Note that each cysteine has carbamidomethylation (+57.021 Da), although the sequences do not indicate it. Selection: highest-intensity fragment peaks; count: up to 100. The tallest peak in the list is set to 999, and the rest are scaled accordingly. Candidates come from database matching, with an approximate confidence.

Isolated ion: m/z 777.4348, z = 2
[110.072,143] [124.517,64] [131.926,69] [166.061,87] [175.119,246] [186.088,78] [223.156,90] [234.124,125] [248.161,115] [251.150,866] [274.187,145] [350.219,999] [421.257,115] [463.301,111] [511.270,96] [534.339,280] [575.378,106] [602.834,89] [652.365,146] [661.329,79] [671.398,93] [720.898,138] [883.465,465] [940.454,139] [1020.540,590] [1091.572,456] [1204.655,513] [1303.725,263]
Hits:
#1 LHVLAHGLTTHAQR | very high, 99%
Mods: none
Chemical formula: C68H112N24O18
Mass error: -2.3 ppm
Matched intensity: 85%
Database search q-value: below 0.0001
Species: Myxococcus xanthus
Neutral mass: 1552.855 Da
Order not shown by the fragments: G7-L8, H11-Q13
What each peak is: y(1) (175.119), y(4) (511.270), y(8) (883.465), y(9) (1020.540), y(10) (1091.572), y(11) (1204.655), y(11) 2+ (602.834), y(12) (1303.725), y(12) 2+ (652.365), y(13) 2+ (720.898), b(2) (251.150), b(3) (350.219), b(4) (463.301), b(5) (534.339), b(6) (671.398), b(8) 2+ (421.257), a(2) (223.156), Imm-H (110.072)

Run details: The material is from Myxococcus xanthus DK 1622. Conditions of this sample: strain: DK1622 derivative. Proteolysis was carried out with trypsin. What were the spectra measured on? Q Exactive.